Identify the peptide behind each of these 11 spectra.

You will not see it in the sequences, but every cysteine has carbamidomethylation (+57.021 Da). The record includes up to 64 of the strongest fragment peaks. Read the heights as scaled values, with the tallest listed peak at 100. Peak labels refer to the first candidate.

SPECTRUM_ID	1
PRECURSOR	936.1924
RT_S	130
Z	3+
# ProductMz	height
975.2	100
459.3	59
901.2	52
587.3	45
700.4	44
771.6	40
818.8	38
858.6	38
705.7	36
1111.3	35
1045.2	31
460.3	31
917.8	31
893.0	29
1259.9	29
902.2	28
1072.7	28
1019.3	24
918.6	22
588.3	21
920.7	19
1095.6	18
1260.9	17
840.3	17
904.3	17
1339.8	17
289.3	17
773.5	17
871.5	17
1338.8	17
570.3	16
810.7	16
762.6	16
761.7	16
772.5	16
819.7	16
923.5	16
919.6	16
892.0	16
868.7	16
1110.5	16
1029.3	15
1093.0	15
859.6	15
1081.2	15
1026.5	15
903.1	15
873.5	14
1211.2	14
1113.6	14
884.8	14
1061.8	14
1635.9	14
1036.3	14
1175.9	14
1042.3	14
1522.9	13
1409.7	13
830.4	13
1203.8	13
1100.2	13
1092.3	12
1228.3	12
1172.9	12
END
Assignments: [(289.3, "y2"), (459.3, "y4"), (587.3, "y5"), (700.4, "y6"), (771.6, "y7"), (858.6, "y8"), (1072.7, "y10"), (810.7, "b9"), (923.5, "b10"), (1095.6, "b12"), (1338.8, "b15"), (1409.7, "b16"), (705.7, "b16++"), (1522.9, "b17"), (1635.9, "b18"), (818.8, "b18++"), (975.2, "b21++"), (1259.9, "b27++"), (570.3, "y5-NH3"), (1045.2, "b23-H2O++"), (588.3, "y5 M+1"), (772.5, "y7 M+1"), (859.6, "y8 M+1"), (1339.8, "b15 M+1")]
Match: VPGISAATILGDGSVALIVDVSALQGLNR
Est. probability: 99%
Modifications: none; Calculated mass: 2805.5600 Da; Stretches of unproven order: V1-I9, G11-D12, G13-V15, D20-V21, G26-L27, N28-R29

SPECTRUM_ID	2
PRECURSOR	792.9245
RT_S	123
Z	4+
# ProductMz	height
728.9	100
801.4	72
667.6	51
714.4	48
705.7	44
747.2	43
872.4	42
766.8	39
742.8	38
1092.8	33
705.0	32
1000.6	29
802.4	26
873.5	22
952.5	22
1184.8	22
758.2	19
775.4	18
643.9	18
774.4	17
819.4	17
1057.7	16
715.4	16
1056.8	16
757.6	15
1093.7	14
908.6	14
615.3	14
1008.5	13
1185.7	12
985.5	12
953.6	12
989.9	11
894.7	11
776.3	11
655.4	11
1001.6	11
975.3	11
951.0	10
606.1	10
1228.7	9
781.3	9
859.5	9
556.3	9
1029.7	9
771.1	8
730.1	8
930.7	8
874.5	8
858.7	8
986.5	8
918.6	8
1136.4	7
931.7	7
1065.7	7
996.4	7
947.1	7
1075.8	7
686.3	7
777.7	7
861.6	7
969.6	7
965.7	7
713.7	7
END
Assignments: [(714.4, "y6"), (801.4, "y7"), (872.4, "y8"), (985.5, "y9"), (819.4, "y16++"), (766.8, "b14++"), (894.7, "b17++"), (951.0, "b18++"), (1000.6, "b19++"), (1092.8, "b21++"), (1184.8, "b23++"), (715.4, "y6 M+1"), (873.5, "y8 M+1"), (986.5, "y9 M+1")]
Match: ALPIIIDCDPGHDDAIALVLALASPELEVK
Est. probability: 90%
Modifications: only the fixed ones; Calculated mass: 3167.6788 Da; Stretches of unproven order: A1-D14, A15-A17, L20-A21, P25-K30

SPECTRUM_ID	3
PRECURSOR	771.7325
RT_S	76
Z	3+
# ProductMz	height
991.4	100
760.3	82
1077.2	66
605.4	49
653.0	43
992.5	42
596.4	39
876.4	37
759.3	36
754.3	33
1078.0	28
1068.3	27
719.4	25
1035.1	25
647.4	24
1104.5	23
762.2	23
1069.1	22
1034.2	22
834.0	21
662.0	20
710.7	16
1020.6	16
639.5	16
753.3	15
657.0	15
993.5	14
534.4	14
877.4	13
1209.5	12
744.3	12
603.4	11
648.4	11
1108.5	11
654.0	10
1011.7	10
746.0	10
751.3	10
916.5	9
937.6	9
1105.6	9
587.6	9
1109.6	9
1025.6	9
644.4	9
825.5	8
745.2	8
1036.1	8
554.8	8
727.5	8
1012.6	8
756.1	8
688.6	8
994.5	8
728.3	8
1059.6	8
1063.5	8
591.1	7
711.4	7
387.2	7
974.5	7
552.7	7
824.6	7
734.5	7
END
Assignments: [(876.4, "y8"), (991.4, "y9"), (1104.5, "y10"), (552.7, "y10++"), (603.4, "y11++"), (1108.5, "b10"), (554.8, "b10++"), (1209.5, "b11"), (605.4, "b11++"), (662.0, "b12++"), (719.4, "b13++"), (974.5, "y9-NH3"), (754.3, "b7-NH3"), (596.4, "b11-H2O++"), (877.4, "y8 M+1"), (1105.6, "y10 M+1"), (1109.6, "b10 M+1")]
Match: QNSLLNTHVTTIDGEVTTLEK
Est. probability: 90%
Modifications: none; Calculated mass: 2312.1860 Da; Stretches of unproven order: Q1-T10, G14-K21

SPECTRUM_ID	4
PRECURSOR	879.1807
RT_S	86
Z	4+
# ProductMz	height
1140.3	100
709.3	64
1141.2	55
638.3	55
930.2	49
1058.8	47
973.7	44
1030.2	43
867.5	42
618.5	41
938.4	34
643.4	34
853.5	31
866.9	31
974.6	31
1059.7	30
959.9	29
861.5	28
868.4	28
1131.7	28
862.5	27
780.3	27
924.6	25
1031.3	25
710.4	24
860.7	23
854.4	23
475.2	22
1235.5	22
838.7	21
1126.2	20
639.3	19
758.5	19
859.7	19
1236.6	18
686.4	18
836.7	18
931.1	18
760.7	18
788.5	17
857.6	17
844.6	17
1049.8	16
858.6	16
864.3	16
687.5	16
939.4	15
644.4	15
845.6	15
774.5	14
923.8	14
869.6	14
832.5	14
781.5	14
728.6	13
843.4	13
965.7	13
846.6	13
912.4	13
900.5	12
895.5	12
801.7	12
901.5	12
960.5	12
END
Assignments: [(475.2, "y4"), (638.3, "y5"), (709.3, "y6"), (780.3, "y7"), (867.5, "y8"), (938.4, "y9"), (1235.5, "y12"), (618.5, "y12++"), (788.5, "b14++"), (973.7, "b18++"), (1030.2, "b19++"), (1058.8, "b20++"), (1140.3, "b21++"), (857.6, "b16-H2O++"), (639.3, "y5 M+1"), (710.4, "y6 M+1"), (781.5, "y7 M+1"), (868.4, "y8 M+1"), (939.4, "y9 M+1"), (1236.6, "y12 M+1")]
Match: VNSMYQTALPHVYAVGDVIGYPSLASAAYDQGR
Est. probability: 90%
Modifications: none; Calculated mass: 3512.7035 Da; Stretches of unproven order: V1-A14, V15-V18, P22-L24, D30-R33

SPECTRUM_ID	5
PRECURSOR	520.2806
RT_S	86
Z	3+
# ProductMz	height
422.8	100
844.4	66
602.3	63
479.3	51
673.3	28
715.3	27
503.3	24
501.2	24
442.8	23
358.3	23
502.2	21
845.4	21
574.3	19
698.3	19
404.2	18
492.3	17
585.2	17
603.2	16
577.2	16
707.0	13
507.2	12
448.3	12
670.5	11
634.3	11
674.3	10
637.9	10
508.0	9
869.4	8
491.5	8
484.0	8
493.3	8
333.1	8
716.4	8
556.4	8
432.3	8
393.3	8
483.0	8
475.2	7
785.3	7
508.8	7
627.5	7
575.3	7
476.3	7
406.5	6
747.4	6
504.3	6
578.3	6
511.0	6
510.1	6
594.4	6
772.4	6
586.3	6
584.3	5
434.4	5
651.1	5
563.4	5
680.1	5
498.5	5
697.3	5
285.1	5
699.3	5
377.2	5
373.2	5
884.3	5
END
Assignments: [(634.3, "y5"), (747.4, "y6"), (844.4, "y7"), (422.8, "y7++"), (479.3, "y8++"), (594.4, "y10++"), (503.3, "b5"), (602.3, "b6"), (715.3, "b7"), (358.3, "b7++"), (707.0, "b13++"), (373.2, "y3-H2O"), (697.3, "b7-H2O"), (574.3, "a6"), (585.2, "b6-NH3 or b11++"), (504.3, "b5 M+1"), (603.2, "b6 M+1"), (716.4, "b7 M+1"), (845.4, "y7 M+1")]
Match: SGNLMVLPLDQMLK
Est. probability: 99%
Modifications: none; Calculated mass: 1557.8259 Da; Stretches of unproven order: S1-L4, D10-L13

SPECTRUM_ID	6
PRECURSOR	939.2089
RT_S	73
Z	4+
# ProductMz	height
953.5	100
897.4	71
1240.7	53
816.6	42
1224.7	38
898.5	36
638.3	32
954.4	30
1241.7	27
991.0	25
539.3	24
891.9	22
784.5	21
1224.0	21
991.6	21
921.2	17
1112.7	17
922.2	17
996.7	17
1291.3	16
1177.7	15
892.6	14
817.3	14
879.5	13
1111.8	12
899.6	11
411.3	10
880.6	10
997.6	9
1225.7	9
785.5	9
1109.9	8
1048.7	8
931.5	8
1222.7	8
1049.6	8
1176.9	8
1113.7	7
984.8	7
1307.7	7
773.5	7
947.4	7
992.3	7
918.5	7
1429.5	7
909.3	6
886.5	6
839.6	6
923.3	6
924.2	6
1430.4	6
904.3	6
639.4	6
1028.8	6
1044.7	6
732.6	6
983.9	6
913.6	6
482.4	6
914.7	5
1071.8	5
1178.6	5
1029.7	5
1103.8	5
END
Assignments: [(996.7, "y17++"), (1111.8, "y19++"), (1224.0, "y22++"), (816.6, "y22+++"), (891.9, "y24+++"), (1429.5, "y26++"), (953.5, "y26+++"), (991.0, "y27+++"), (897.4, "b9"), (1307.7, "b13"), (817.3, "b17++"), (879.5, "b9-H2O"), (1109.9, "y30+++ or b22-H2O++"), (898.5, "b9 M+1")]
Match: AVTGVDQLIPSPEPGATEPTEFHCHPANTINALNR
Est. probability: 90%
Modifications: only the fixed ones; Calculated mass: 3752.8217 Da; Stretches of unproven order: A1-L8, P10-S11, P12-E13, P14-A16, P19-R35

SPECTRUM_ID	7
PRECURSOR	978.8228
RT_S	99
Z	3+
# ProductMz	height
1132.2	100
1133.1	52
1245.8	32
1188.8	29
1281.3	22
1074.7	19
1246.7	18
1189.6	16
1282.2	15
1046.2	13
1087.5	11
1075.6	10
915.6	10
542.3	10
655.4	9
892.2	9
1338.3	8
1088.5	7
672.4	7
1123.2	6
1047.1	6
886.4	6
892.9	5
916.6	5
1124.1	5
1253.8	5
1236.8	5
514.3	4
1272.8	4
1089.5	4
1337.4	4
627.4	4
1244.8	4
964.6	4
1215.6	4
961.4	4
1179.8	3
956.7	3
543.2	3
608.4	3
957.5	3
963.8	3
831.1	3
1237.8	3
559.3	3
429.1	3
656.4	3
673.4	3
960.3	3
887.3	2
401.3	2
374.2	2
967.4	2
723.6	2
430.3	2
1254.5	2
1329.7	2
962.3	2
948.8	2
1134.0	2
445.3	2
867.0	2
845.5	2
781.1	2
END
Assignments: [(1087.5, "y9"), (1215.6, "y10"), (915.6, "y16++"), (1046.2, "y18++"), (1074.7, "y19++"), (1337.4, "y24++"), (892.2, "y24+++"), (374.2, "b3"), (445.3, "b4"), (559.3, "b5"), (672.4, "b6"), (1272.8, "b12"), (542.3, "b5-NH3"), (655.4, "b6-NH3"), (543.2, "b5-NH3 M+1"), (656.4, "b6-NH3 M+1"), (673.4, "b6 M+1"), (1088.5, "y9 M+1")]
Match: FLLANLNGFNPATDMVKPEEMVVLDR picked at isotope +1
Est. probability: 90%
Modifications: none; Calculated mass: 2932.4827 Da; Stretches of unproven order: F1-L2, F9-N10, P11-A12, T13-V16, P18-R26

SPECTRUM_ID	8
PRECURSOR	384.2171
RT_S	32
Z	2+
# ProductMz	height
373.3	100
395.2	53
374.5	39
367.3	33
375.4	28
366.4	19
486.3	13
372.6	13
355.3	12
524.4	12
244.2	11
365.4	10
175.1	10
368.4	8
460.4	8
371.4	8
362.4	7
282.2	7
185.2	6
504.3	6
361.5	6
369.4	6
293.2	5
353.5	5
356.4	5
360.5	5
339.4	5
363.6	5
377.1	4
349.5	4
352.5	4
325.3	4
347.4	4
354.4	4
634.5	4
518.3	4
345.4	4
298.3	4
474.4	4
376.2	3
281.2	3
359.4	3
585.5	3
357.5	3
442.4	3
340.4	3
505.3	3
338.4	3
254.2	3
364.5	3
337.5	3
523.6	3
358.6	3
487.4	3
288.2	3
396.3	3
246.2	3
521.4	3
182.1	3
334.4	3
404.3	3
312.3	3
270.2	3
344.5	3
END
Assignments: [(244.2, "y2"), (373.3, "y3"), (486.3, "y4"), (585.5, "y5"), (282.2, "b3"), (395.2, "b4"), (524.4, "b5"), (355.3, "y3-H2O"), (254.2, "a3"), (367.3, "a4"), (396.3, "b4 M+1"), (487.4, "y4 M+1")]
Match: [Gln->pyro-Glu]-QAVIEPK
Est. probability: 98%
Modifications: cyclisation to pyroglutamate on the N-terminus; Calculated mass: 766.4225 Da; Stretches of unproven order: Q1-A2, P6-K7

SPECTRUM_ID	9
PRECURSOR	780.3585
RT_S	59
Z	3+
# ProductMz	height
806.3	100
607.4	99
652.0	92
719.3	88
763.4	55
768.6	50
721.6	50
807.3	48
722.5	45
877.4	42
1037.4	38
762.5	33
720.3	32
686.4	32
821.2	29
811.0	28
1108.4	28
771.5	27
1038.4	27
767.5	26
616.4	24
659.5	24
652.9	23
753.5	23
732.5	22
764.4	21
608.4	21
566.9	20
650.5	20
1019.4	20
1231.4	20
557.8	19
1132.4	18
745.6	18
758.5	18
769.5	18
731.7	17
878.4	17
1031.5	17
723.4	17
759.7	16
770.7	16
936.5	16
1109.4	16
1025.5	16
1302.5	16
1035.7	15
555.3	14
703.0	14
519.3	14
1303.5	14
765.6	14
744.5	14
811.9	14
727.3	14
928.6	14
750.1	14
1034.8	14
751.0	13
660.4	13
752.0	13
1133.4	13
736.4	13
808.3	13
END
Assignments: [(719.3, "y7"), (806.3, "y8"), (877.4, "y9"), (1037.4, "y10"), (519.3, "y10++"), (1108.4, "y11"), (821.2, "b7"), (1031.5, "b9"), (1132.4, "b10"), (616.4, "b11++"), (1302.5, "b12"), (652.0, "b12++"), (767.5, "b14++"), (811.0, "b15++"), (607.4, "b11-H2O++"), (758.5, "b14-H2O++"), (720.3, "y7 M+1"), (807.3, "y8 M+1"), (878.4, "y9 M+1"), (1038.4, "y10 M+1"), (1109.4, "y11 M+1"), (1133.4, "b10 M+1"), (1303.5, "b12 M+1")]
Match: YPTQSPM[Oxidation]PLTVACASPEMASGK
Est. probability: 90%
Modifications: oxidation on M7; Calculated mass: 2338.0643 Da; Stretches of unproven order: Y1-M7, P8-L9, P16-K22

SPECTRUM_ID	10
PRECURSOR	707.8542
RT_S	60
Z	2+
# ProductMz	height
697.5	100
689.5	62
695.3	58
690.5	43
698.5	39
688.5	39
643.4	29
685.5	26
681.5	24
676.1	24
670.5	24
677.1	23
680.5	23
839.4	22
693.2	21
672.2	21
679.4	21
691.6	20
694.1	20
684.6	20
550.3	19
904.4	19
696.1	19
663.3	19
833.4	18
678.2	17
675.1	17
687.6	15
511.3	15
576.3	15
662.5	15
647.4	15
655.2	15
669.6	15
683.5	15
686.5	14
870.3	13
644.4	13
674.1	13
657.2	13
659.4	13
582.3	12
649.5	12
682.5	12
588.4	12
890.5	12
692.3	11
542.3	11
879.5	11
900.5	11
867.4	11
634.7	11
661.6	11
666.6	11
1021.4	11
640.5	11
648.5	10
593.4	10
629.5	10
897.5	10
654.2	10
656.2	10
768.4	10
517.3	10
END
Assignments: [(576.3, "y6"), (647.4, "y7"), (833.4, "y9"), (904.4, "y10"), (511.3, "b5"), (582.3, "b6"), (697.5, "b7"), (768.4, "b8"), (839.4, "b9"), (698.5, "b7 M+1")]
Match: [Gln->pyro-Glu]-QASQLADAASLTAGK
Est. probability: 90%
Modifications: cyclisation to pyroglutamate on the N-terminus; Calculated mass: 1413.7100 Da; Stretches of unproven order: Q1-L5, S10-K15

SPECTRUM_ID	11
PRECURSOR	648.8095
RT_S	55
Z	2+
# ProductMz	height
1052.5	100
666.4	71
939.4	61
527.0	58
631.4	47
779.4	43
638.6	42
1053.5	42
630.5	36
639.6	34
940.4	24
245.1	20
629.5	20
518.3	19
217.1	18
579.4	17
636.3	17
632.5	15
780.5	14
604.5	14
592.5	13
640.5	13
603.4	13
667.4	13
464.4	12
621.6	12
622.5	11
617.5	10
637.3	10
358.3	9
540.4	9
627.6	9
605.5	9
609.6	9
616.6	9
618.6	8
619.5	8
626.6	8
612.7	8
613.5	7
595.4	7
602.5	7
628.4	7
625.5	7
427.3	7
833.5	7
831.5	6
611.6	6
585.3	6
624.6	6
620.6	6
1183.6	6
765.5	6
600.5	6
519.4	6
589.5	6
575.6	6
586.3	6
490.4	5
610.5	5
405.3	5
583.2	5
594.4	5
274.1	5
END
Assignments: [(464.4, "y4"), (579.4, "y5"), (666.4, "y6"), (779.4, "y7"), (939.4, "y8"), (1052.5, "y9"), (527.0, "y9++"), (1183.6, "y10"), (592.5, "y10++"), (245.1, "b2"), (358.3, "b3"), (518.3, "b4"), (631.4, "b5"), (833.5, "b7"), (217.1, "a2"), (490.4, "a4"), (603.4, "a5"), (519.4, "b4 M+1"), (632.5, "b5 M+1"), (667.4, "y6 M+1"), (780.5, "y7 M+1"), (940.4, "y8 M+1"), (1053.5, "y9 M+1")]
Match: IMLCISDTTDK
Est. probability: 99%
Modifications: only the fixed ones; Calculated mass: 1295.6101 Da; Stretches of unproven order: T8-K11

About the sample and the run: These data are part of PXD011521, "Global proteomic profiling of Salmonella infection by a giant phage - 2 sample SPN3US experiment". Proteins were proteolysed with trypsin. Spectrometer: LTQ Orbitrap Velos. Fragments were measured at unit resolution, so match them within 0.5 m/z.